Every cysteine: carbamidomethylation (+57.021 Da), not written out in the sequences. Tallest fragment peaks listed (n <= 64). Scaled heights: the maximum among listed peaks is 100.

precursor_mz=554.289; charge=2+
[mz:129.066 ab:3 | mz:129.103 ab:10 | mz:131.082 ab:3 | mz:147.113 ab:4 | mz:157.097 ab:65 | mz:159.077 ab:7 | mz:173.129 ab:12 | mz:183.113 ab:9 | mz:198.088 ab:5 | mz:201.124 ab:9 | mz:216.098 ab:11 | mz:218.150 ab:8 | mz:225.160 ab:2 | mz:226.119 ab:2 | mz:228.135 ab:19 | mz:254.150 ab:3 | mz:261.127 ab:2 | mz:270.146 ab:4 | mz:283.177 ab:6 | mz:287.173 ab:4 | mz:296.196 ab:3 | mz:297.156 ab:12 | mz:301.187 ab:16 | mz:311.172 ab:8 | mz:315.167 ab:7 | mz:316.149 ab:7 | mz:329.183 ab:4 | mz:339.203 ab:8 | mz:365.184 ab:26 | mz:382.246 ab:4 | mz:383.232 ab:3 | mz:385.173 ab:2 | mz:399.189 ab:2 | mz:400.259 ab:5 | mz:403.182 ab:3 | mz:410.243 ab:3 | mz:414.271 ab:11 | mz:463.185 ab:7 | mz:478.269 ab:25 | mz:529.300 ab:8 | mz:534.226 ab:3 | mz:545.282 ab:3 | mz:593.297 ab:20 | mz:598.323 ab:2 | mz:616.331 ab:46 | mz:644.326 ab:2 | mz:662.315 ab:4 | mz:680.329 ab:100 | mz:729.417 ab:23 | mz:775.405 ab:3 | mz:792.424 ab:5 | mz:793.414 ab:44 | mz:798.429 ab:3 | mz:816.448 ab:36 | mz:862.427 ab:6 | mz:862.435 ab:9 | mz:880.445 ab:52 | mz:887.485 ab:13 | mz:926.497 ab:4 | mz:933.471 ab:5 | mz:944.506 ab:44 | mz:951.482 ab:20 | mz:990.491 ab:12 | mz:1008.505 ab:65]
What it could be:
* VGASLSDIM(+15.99)AK	99%
Modified residues: oxidation on M9; Elemental formula: C46H82N12O17S; Monoisotopic mass: 1106.5642 Da; Matched intensity: 89%; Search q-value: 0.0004; Measured neutral mass: 1106.563 Da; Peptide ends: one end was not made by the enzyme; Residues the ladder does not order: none
Identified fragments: {"y6": 680.329, "y10": 1008.505, "b2": 157.097, "y8": 880.445, "y6-CH4SO": 616.331, "y10-CH4SO": 944.506, "y7": 793.414, "y8-CH4SO": 816.448, "y3": 365.184, "y4": 478.269, "y7-CH4SO": 729.417, "y5": 593.297, "y9": 951.482, "b3": 228.135, "y3-CH4SO": 301.187, "y9-CH4SO": 887.485, "y10-H2O": 990.491, "y5 2+": 297.156, "y4-CH4SO": 414.271, "int(GAS)": 216.098, "a2": 129.103, "y8-H2O": 862.435, "y2-NH3": 201.124, "y2": 218.150, "y5-CH4SO": 529.300, "int(LSD)": 316.149, "int(SDIM(+15.99))": 463.185, "b4": 315.167, "int(AS)": 159.077, "y9-H2O": 933.471, "int(GAS-H2O)": 198.088, "y6-H2O": 662.315, "y1": 147.113, "int(GASL)": 329.183, "a4": 287.173, "int(SLSD)": 403.182, "int(AS-CO)": 131.082, "prec-H2O 2+": 545.282, "b5-H2O": 410.243, "int(GA)": 129.066, "y7-H2O": 775.405, "int(IM(+15.99))": 261.127}

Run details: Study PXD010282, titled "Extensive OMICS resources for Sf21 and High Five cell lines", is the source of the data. Species in the dataset: Spodoptera frugiperda and Trichoplusia ni. Experimental condition: strain: High Five; material: cells; extract: tryptic peptides, high pH reversed-phase prefractionated; method: MaxQuant Andromeda peak list, HCD FTMS. The proteins were cleaved with trypsin. Processing: isotope clusters collapsed and converted to charge 1; other peaks left as measured.